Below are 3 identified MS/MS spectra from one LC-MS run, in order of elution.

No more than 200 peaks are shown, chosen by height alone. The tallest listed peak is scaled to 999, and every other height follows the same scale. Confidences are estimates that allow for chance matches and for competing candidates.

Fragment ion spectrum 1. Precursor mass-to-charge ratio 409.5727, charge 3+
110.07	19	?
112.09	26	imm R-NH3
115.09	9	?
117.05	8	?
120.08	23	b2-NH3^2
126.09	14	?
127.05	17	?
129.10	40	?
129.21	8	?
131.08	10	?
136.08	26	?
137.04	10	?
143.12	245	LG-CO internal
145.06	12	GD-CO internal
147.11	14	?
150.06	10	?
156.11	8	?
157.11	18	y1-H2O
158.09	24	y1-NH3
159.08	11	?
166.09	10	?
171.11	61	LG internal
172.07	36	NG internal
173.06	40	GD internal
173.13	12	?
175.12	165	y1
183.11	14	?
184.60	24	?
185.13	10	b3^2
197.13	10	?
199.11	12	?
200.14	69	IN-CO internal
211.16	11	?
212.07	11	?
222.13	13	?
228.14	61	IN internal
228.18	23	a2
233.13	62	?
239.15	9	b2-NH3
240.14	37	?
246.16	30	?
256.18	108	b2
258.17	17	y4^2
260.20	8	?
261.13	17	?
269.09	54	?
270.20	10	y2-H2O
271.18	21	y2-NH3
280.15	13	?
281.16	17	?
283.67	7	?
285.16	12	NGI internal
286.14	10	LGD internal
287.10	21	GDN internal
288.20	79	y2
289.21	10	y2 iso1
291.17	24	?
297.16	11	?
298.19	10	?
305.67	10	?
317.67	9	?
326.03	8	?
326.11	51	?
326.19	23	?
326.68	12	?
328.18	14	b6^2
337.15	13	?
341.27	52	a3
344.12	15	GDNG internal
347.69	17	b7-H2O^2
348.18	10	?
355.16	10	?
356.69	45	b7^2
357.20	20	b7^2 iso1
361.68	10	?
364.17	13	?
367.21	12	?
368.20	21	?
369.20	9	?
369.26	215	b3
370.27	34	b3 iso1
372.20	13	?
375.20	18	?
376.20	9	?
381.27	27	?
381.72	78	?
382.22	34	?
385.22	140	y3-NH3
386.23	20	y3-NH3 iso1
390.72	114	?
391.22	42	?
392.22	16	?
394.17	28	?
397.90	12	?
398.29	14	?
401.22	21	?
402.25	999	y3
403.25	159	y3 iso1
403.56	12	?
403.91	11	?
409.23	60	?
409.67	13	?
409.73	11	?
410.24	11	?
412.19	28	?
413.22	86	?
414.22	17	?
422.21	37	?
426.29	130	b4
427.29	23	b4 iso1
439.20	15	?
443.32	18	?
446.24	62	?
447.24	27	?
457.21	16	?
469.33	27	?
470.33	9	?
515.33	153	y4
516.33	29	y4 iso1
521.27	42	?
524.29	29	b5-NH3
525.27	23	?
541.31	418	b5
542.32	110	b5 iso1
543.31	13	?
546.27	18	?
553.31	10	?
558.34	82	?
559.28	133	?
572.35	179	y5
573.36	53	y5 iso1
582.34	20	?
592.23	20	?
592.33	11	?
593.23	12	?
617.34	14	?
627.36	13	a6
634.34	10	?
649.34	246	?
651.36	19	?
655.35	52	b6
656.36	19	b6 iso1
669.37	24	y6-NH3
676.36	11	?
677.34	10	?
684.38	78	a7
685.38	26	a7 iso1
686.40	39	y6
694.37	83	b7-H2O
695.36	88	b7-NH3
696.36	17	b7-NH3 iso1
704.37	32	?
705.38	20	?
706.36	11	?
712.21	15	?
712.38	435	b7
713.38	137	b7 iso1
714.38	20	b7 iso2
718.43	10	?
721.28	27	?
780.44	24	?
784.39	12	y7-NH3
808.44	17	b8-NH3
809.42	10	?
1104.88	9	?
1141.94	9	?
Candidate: RVLGDNGINIR
Estimated probability: 99%
Lower-ranked matches: n/a
Chemical formula: C51H91N19O16; Mass error: +5.8 ppm; Intensity explained: 66%; Observed mass: 1225.696 Da; Peptide ends: one end was not made by the enzyme

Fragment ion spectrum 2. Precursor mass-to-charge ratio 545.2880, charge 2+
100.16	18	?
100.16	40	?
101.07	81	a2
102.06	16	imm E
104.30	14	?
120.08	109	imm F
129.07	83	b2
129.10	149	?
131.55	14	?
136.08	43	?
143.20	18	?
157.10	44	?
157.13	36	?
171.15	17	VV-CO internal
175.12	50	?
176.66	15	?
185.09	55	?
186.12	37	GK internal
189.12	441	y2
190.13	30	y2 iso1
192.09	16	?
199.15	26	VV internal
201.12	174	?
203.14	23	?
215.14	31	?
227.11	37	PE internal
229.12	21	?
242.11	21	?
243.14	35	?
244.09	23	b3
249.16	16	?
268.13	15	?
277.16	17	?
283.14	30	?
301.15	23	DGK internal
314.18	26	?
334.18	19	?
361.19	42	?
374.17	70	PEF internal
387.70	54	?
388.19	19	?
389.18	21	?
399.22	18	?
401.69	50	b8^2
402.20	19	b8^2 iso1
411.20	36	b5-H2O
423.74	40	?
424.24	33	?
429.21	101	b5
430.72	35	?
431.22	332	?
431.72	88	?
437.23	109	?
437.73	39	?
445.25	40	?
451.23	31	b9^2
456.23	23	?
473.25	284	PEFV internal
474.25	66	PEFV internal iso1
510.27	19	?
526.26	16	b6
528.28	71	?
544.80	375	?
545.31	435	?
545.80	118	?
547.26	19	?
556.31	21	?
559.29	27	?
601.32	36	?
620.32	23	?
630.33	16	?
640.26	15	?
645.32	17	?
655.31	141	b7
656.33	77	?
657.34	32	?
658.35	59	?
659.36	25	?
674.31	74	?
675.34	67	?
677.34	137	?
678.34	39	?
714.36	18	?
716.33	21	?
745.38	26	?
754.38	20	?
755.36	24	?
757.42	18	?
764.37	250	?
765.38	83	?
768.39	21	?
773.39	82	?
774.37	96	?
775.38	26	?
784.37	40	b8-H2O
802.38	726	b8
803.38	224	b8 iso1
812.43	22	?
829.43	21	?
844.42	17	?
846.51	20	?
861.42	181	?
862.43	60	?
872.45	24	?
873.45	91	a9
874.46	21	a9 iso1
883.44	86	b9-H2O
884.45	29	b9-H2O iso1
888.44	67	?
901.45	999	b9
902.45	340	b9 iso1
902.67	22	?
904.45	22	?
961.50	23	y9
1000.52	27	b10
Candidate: GADGKPEFVVA
Estimated probability: 99%
Lower-ranked matches: n/a
Chemical formula: C49H76N12O16; Mass error: +10.3 ppm; Intensity explained: 48%; Observed mass: 1088.561 Da; Peptide ends: one end was not made by the enzyme

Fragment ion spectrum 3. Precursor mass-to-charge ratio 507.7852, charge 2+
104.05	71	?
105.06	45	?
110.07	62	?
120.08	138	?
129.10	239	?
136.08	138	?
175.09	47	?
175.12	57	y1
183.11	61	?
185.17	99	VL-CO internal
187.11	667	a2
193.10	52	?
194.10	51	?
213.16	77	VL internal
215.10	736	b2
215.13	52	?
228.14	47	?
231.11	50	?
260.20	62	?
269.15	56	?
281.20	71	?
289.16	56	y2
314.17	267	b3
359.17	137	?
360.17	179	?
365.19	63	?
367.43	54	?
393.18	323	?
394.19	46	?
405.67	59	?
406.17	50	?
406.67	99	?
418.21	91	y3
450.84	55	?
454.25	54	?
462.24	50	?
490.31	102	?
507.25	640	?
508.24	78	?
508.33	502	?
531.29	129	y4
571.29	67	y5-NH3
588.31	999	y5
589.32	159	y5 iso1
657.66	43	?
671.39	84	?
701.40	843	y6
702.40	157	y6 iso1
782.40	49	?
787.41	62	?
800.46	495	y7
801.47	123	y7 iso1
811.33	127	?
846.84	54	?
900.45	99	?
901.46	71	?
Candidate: DVVLGLENR
Estimated probability: 99%
Lower-ranked matches: n/a
Chemical formula: C43H75N13O15; Mass error: +5.2 ppm; Intensity explained: 54%; Observed mass: 1013.556 Da; Peptide ends: one end was not made by the enzyme

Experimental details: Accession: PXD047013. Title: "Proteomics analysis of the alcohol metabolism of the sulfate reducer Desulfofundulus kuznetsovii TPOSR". Sample: Desulfofundulus sp. TPOSR. The sample: strain: TPOSR (DSM 110707); genome: GCF_011393055.1; material: cells; treatment: methanol (20 mM) as electron donor; time: mid-exponential phase. Digestion enzyme: trypsin. The mass spectrometer used was Orbitrap Exploris 480, with HCD as the fragmentation method.